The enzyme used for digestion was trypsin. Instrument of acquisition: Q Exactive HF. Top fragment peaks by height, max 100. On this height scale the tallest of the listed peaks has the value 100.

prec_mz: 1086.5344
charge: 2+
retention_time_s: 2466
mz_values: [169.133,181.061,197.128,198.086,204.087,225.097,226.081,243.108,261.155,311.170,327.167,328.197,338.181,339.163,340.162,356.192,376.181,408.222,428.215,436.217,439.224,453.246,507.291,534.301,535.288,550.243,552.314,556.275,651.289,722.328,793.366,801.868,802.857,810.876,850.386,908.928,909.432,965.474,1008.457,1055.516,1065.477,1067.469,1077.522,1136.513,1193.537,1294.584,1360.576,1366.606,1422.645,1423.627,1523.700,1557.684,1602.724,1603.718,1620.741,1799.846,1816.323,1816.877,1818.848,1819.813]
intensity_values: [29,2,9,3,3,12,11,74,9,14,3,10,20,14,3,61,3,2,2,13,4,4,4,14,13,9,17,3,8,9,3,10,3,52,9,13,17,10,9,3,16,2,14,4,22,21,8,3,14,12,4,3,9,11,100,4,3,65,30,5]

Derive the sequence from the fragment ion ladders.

The 2+ precursor ion, m/z 1086.5344, has neutral mass 2171.054 Da.

Reading the y ions from the C-terminus, with water plus a proton (19.018) as the start:
y2 261.155: +242.137 = a mass that would fit E + L/I, or K + N
y3 376.181: +115.026 = D
y5 550.243: +174.062 = maybe S + S
y6 651.289: +101.046 = T
y7 722.328: +71.039 = A
y8 793.366: +71.038 = A
y9 850.386: +57.020 = G
y11 1008.457: +158.071 = a mass that would fit A + S, or G + T
y12 1065.477: +57.020 = G
y13 1136.513: +71.036 = A
y14 1193.537: +57.024 = G
y15 1294.584: +101.047 = T
y(n) 1422.645: +128.061 = a mass that would fit Q, or A + G
y(n) 1523.700: +101.055 = T
y(n) 1620.741: +97.041 = P
y(n) 1816.877: +196.136 = a mass that would fit P + V
Delta (MH+ - last y): 355.18 = a stretch of undetermined residues

b series from the N-terminal end, starting value H+ (1.007):
b2 243.108: +242.101 = a mass that would fit N + Q
b3 356.192: +113.084 = L/I
b4 453.246: +97.054 = P
b5 552.314: +99.068 = V

Partial sequence: {242.101}LPVPT{128.061}TGAG{158.071}GAAT{174.062}D{242.137}. L = Leu or Ile.

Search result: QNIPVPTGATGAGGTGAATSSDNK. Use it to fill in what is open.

The gap of 242.101 is QN, calculated 242.102.
The gap of 128.061 is GA, calculated 128.059.
The gap of 158.071 is GT, calculated 158.069.
The gap of 174.062 is SS, calculated 174.064.
The gap of 242.137 is NK, calculated 242.138.
The peptide's calculated mass is 2171.045 Da.

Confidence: very strong
Peak assignments: int. PV-CO (169.133), int. PV (197.128), b2-H2O (225.097), b2-NH3 (226.081), b2 (243.108), y2 (261.155), int. PTGA (327.167), a3 (328.197), b3-H2O (338.181), b3-NH3 (339.163), b3 (356.192), y3 (376.181), int. PTGAT (428.215), b4-NH3 (436.217), b4 (453.246), b5-H2O (534.301), b5-NH3 (535.288), y5 (550.243), b5 (552.314), y6 (651.289), y7 (722.328), y8 (793.366), y19-H2O++ (801.868), y19++ (810.876), y9 (850.386), y21++ (908.928), y21++ isotope (909.432), y22++ (965.474), y11 (1008.457), y12 (1065.477), parent-H2O++ (1077.522), y13 (1136.513), y14 (1193.537), y15 (1294.584), y17 (1422.645), y18 (1523.700), y19-H2O (1602.724), y19-NH3 (1603.718), y19 (1620.741), y21-NH3 (1799.846), y21 (1816.877)